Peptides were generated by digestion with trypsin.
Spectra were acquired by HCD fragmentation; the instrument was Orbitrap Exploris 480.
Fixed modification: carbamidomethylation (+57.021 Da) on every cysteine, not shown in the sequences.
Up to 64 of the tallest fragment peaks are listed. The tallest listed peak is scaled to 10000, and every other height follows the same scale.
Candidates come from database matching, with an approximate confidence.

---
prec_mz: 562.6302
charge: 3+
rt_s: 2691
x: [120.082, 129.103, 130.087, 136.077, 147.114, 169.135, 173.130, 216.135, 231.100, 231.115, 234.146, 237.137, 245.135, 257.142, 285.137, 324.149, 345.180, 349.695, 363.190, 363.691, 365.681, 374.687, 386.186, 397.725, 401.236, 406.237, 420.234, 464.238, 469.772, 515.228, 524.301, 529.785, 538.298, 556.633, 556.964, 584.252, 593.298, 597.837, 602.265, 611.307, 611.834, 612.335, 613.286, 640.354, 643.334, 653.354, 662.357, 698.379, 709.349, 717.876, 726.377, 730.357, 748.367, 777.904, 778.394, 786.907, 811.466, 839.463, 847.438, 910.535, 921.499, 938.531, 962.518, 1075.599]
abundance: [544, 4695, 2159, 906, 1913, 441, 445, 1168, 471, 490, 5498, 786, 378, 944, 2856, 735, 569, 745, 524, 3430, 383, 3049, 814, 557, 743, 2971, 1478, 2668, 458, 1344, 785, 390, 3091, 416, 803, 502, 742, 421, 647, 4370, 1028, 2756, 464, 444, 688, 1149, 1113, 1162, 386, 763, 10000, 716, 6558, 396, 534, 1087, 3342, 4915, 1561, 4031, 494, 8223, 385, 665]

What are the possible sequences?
{"IMRPNNLVHFTESK": "almost certain"}

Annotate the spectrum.
726.38 [b6], 938.53 [b8], 748.37 [y6], 234.15 [y2], 839.46 [b7], 129.10 [y1-H2O], 611.31 [y5], 910.54 [a8], 363.69 [b6²⁺], 811.47 [a7], 538.30 [b9²⁺], 374.69 [y6²⁺], 285.14 [int HF], 612.34 [b5], 464.24 [y4], 130.09 [y1-NH3], 147.11 [y1], 847.44 [y7], 420.23 [b7²⁺], 515.23 [int HFTE], 216.14 [y2-H2O], 698.38 [a6], 653.35 [b11-H2O²⁺], 662.36 [b11²⁺], 786.91 [y13²⁺], 611.83 [b10²⁺], 257.14 [int HF-CO], 386.19 [int HFT], 556.96 [prec-NH3³⁺], 237.14 [int VH], 717.88 [b12-H2O²⁺], 401.24 [b3], 593.30 [y5-H2O], 730.36 [y6-H2O], 643.33 [y11²⁺], 1075.60 [b9], 345.18 [y3-H2O], 120.08 [Imm-F], 778.39 [y13-NH3²⁺], 363.19 [y3], 921.50 [b8-NH3], 231.10 [int TE], 469.77 [b8²⁺], 556.63 [prec-H2O³⁺], 777.90 [y13-H2O²⁺], 529.79 [b9-NH3²⁺], 709.35 [b6-NH3], 365.68 [y6-H2O²⁺], 245.14 [b2]